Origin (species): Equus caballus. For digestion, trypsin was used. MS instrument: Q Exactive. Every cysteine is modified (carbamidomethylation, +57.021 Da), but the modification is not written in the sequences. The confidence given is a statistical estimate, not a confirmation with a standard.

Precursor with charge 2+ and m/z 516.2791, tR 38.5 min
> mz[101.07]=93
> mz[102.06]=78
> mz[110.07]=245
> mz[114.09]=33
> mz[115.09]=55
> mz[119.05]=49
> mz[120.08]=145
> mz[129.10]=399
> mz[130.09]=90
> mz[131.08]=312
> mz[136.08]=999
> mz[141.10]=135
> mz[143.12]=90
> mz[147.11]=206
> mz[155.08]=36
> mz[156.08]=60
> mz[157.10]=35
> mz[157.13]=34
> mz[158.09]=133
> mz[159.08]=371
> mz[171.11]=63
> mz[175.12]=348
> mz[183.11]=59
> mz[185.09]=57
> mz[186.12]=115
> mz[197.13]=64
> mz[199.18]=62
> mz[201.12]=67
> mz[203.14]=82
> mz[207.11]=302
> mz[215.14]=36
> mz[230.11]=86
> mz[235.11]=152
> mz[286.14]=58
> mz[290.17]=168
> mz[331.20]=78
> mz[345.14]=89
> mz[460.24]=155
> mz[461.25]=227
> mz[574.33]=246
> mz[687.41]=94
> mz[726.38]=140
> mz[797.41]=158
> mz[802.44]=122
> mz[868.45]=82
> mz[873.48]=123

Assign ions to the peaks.
175.12 is y1 +R, 461.25 is y4 +SQA, 574.33 is y5 +I, 687.41 is y6 +L, 802.44 is y7 +D, 873.48 is y8 +A, 159.08 is b2 +SA, 230.11 is b3 +A, 345.14 is b4 +D, 158.09 is y1-NH3, 131.08 is a2, 101.07 is imm Q

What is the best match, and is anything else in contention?
* SAADLISQAR, 99%